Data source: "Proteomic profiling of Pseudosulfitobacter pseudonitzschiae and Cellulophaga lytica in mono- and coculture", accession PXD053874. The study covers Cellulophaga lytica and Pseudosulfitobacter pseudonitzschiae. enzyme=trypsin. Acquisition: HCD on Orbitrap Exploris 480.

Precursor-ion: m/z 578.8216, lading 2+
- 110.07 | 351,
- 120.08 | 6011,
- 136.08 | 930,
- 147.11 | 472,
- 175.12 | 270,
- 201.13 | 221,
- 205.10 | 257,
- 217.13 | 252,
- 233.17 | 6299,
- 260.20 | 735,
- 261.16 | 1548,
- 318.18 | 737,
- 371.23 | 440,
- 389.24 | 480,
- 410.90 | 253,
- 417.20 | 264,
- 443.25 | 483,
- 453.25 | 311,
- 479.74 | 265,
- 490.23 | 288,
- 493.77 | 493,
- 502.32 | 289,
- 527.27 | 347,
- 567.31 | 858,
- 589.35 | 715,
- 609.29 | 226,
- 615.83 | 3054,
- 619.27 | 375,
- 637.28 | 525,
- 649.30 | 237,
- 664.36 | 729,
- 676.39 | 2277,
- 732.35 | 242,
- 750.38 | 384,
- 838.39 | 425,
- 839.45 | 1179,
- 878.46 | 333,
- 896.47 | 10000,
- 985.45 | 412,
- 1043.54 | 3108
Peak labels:
147.11	y1 +K
260.20	y2 +L
389.24	y3 +E
502.32	y4 +L
589.35	y5 +S
676.39	y6 +S
839.45	y7 +Y
896.47	y8 +G
1043.54	y9 +F
261.16	b2 +LF
318.18	b3 +G
371.23	y3-H2O
878.46	y8-H2O
233.17	a2
201.13	int(SL)
205.10	int(FG)
417.20	int(SSLE)
120.08	F immonium
136.08	Y immonium
Match: LFGYSSLELK
Match confidence: very likely
Modified residues: none
Molecular formula: C55H85N11O16
Calculated monoisotopic mass: 1155.6176 Da
Mass error: +9.6 ppm
Intensity explained: 77%
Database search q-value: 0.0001
Protein: histidine kinase (Celly_3194, F0REJ6)
Residues: 436-445
Measured neutral mass: 1155.629 Da
Stretches of unproven order: none